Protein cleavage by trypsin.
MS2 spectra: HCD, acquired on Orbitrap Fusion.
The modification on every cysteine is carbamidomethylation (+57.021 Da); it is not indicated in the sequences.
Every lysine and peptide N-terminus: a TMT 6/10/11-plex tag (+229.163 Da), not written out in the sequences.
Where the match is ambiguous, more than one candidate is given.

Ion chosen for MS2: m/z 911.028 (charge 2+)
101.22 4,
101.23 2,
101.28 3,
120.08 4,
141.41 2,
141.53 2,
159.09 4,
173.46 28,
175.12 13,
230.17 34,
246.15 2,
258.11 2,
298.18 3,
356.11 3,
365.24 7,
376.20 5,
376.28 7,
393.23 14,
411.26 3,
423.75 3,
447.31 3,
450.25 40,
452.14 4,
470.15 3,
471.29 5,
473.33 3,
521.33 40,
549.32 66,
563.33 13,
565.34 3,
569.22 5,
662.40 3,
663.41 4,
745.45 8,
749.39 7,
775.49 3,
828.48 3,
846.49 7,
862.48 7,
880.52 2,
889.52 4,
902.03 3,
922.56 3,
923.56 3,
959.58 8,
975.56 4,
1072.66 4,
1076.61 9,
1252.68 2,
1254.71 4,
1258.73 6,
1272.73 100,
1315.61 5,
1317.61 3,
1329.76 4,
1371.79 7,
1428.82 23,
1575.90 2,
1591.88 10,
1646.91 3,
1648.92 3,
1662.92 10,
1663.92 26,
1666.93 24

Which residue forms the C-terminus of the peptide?
That is arginine (R).

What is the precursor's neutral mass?
Evaluating 2 × (m/z − 1.00728) gives 1820.041 Da.

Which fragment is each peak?
- 175.12: y1 +R
- 246.15: y2 +A
- 563.33: y5 +AVF
- 749.39: y7 +GE
- 862.48: y8 +I
- 975.56: y9 +L
- 1076.61: y10 +T
- 1272.73: y12 +PV
- 1371.79: y13 +V
- 393.23: b1 +Y
- 450.25: b2 +G
- 549.32: b3 +V
- 745.45: b5 +PV
- 846.49: b6 +T
- 959.58: b7 +L
- 1072.66: b8 +I
- 1258.73: b10 +GE
- 1329.76: b11 +A
- 1428.82: b12 +V
- 1575.90: b13 +F
- 376.20: y3-NH3
- 1254.71: y12-H2O
- 828.48: b6-H2O
- 365.24: a1
- 521.33: a3
- 902.03: precursor-H2O²⁺
- 258.11: internal GEA
- 298.18: internal PVT
- 411.26: internal PVTL
- 120.08: imm(F)
- 230.17: intact tag

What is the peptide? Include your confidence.
YGVPVTLIGEAVFAR - 0.99

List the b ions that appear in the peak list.
b1, b2, b3, b5, b6, b7, b8, b10, b11, b12 and b13.

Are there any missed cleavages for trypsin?
There are none.